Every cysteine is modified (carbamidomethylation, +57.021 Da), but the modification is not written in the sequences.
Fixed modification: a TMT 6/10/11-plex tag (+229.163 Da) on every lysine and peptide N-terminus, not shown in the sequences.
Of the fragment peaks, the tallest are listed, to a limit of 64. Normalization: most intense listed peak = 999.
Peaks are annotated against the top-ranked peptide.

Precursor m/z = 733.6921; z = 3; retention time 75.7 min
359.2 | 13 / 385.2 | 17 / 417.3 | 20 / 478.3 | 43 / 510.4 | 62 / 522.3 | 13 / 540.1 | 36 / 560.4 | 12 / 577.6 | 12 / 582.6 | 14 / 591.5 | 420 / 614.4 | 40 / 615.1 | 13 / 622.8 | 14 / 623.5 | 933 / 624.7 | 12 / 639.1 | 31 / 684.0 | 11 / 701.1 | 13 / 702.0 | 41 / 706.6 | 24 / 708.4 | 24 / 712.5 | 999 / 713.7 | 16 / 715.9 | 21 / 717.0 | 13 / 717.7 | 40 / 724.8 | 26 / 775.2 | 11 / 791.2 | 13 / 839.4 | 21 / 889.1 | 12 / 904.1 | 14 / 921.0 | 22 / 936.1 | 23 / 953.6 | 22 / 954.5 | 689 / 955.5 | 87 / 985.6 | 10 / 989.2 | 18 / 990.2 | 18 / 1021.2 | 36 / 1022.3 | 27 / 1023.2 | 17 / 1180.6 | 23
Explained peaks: y7++ at 510.4, y9++ at 623.5, y13++ at 921.0, b3 at 708.4, b5 at 954.5, b7 at 1180.6, b11++ at 936.1, b5 isotope at 955.5
Best candidate: EYWMDPEGEM[Oxidation]KPGR (0.99)
Chemical formula: C91[13C]8H149N21[15N]2O29S2
Theoretical neutral mass: 2198.0542 Da
Bonds covered: 5 of 13
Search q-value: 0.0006
Protein match: Activated RNA polymerase II transcriptional coactivator p15 (SUB1, P53999)
Protein positions: 87-100
Organism: Homo sapiens
Order not shown by the fragments: Y2-W3, M4-D5, P6-E7, G8-K11, P12-R14

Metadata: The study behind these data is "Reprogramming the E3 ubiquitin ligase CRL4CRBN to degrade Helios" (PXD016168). Sample from Homo sapiens. Experimental condition: run type: fraction series; strain: Jurkat; material: cells; health: T-cell acute lymphoblastic leukemia cell line; time: 4 hours; tmt channels: vehicle (DMSO) x3, ALV1 1 µM, ALV2 1 µM; fraction: 15. Protease used: trypsin. Note that the data were acquired on Orbitrap Fusion Lumos with CID fragmentation. The fragment scans are low resolution (about ±0.5 m/z).